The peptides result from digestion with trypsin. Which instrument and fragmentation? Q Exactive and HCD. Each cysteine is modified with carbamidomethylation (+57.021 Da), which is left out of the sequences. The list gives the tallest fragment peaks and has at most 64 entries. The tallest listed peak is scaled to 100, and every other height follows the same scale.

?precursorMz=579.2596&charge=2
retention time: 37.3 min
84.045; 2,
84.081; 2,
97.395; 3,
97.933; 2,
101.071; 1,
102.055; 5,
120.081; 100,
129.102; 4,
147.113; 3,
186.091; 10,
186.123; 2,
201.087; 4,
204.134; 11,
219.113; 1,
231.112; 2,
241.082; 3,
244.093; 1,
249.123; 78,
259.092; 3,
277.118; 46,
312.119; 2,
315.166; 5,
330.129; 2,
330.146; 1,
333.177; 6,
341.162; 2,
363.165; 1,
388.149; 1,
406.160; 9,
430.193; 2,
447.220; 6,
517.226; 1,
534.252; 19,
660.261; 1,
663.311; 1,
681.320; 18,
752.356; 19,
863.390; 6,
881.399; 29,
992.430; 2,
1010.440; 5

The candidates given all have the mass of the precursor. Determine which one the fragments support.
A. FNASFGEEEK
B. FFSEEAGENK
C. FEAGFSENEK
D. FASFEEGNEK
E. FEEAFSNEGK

Option E, FEEAFSNEGK. b and y ion matches: 2 for A, 4 for B, 4 for C, 4 for D and 12 for E.

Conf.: very high
Labelled peaks: 147.113 y1, 204.134 y2, 333.177 y3, 447.220 y4, 534.252 y5, 681.320 y6, 341.162 y6^2, 752.356 y7, 881.399 y8, 1010.440 y9, 277.118 b2, 406.160 b3, 129.102 y1-H2O, 186.123 y2-H2O, 315.166 y3-H2O, 430.193 y4-NH3, 517.226 y5-NH3, 663.311 y6-H2O, 863.390 y8-H2O, 992.430 y9-H2O, 388.149 b3-H2O, 249.123 a2, 201.087 int. EA, 219.113 int. AF, 241.082 int. EE-H2O, 244.093 int. NE, 259.092 int. EE, 312.119 int. EEA-H2O, 330.129 int. EEA, 84.045 imm(E-H2O), 84.081 imm(K-NH3), 102.055 imm(E), 120.081 imm(F)